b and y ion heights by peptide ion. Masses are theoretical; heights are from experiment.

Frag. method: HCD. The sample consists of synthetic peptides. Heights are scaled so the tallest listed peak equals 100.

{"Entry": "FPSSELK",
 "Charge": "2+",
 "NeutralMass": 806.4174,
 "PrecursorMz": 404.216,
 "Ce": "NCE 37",
 "ions": [[147.113, 48, "y1"], [245.128, 7, "b2"], [260.197, 71, "y2"], [330.682, 26, "y6 2+"], [389.239, 7, "y3"], [476.271, 27, "y4"], [563.304, 100, "y5"], [660.356, 32, "y6"]]}

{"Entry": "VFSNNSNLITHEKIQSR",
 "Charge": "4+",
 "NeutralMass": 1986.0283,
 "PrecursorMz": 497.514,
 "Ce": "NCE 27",
 "ions": [[175.119, 2, "y1"], [247.144, 48, "b2"], [252.150, 2, "y4 2+"], [262.151, 2, "y2"], [299.835, 1, "y7 3+"], [316.198, 3, "y5 2+"], [333.517, 3, "y8 3+"], [334.176, 6, "b3"], [371.212, 5, "y9 3+"], [380.719, 3, "y6 2+"], [390.210, 9, "y3"], [408.907, 4, "y10 3+"], [446.921, 3, "y11 3+"], [448.219, 3, "b4"], [449.249, 24, "y7 2+"], [475.932, 6, "y12 3+"], [499.773, 91, "y8 2+"], [503.294, 10, "y4"], [513.946, 15, "y13 3+"], [551.960, 17, "y14 3+"], [556.315, 91, "y9 2+"], [562.262, 8, "b5"], [575.969, 26, "b15 3+"], [580.971, 100, "y15 3+"], [612.857, 54, "y10 2+"], [629.994, 51, "y16 3+"], [631.389, 10, "y5"], [649.294, 1, "b6"], [669.878, 63, "y11 2+"], [713.394, 65, "y12 2+"], [760.431, 14, "y6"], [763.337, 6, "b7"], [770.416, 76, "y13 2+"], [827.437, 25, "y14 2+"], [863.450, 4, "b15 2+"], [870.953, 18, "y15 2+"], [876.421, 8, "b8"], [897.490, 5, "y7"], [998.538, 8, "y8"], [1224.706, 1, "y10"]]}

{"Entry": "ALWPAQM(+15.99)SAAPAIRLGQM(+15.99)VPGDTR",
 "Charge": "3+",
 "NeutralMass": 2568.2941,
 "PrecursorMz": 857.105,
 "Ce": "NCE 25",
 "ions": [[175.119, 1, "y1"], [185.128, 11, "b2"], [276.167, 65, "y2"], [371.208, 26, "b3"], [468.261, 8, "b4"], [539.298, 4, "b5"], [545.268, 5, "y5"], [545.271, 5, "y10 2+"], [623.322, 3, "y11 2+"], [644.336, 1, "y6"], [667.356, 6, "b6"], [679.864, 1, "y12 2+"], [763.909, 34, "y14 2+"], [791.372, 2, "y7"], [799.428, 17, "y15 2+"], [814.392, 4, "b7"], [834.946, 11, "y16 2+"], [878.462, 23, "y17 2+"], [901.424, 1, "b8"], [951.980, 25, "y18 2+"], [963.490, 8, "b18 2+"], [972.461, 1, "b9"], [1016.009, 15, "y19 2+"], [1043.498, 3, "b10"], [1051.528, 13, "y20 2+"], [1100.054, 100, "y21 2+"], [1147.575, 2, "b22 2+"], [1193.094, 5, "y22 2+"]]}

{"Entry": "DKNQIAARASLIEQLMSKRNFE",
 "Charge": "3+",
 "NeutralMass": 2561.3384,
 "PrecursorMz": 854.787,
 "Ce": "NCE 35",
 "ions": [[148.060, 31, "y1"], [244.129, 53, "b2"], [295.129, 10, "y2"], [300.161, 8, "b5 2+"], [371.198, 16, "b7 2+"], [390.704, 11, "y6 2+"], [456.224, 25, "y7 2+"], [484.767, 6, "b9 2+"], [486.231, 14, "b4"], [512.766, 18, "y8 2+"], [528.283, 36, "b10 2+"], [565.273, 28, "y4"], [576.795, 19, "y9 2+"], [584.825, 35, "b11 2+"], [599.315, 12, "b5"], [641.367, 25, "b12 2+"], [670.352, 9, "b6"], [693.368, 22, "y5"], [697.858, 11, "y11 2+"], [705.889, 31, "b13 2+"], [769.918, 37, "b14 2+"], [780.400, 76, "y6"], [826.460, 13, "b15 2+"], [833.435, 7, "y14 2+"], [911.440, 100, "y7"], [947.004, 18, "y16 2+"], [968.527, 4, "b9"], [982.523, 73, "y17 2+"], [1024.524, 51, "y8"], [1039.065, 52, "y18 2+"], [1055.559, 9, "b10"], [1103.094, 41, "y19 2+"], [1152.583, 36, "y9"], [1160.115, 73, "y20 2+"], [1168.643, 17, "b11"], [1281.626, 27, "y10"], [1394.710, 5, "y11"], [1410.770, 5, "b13"]]}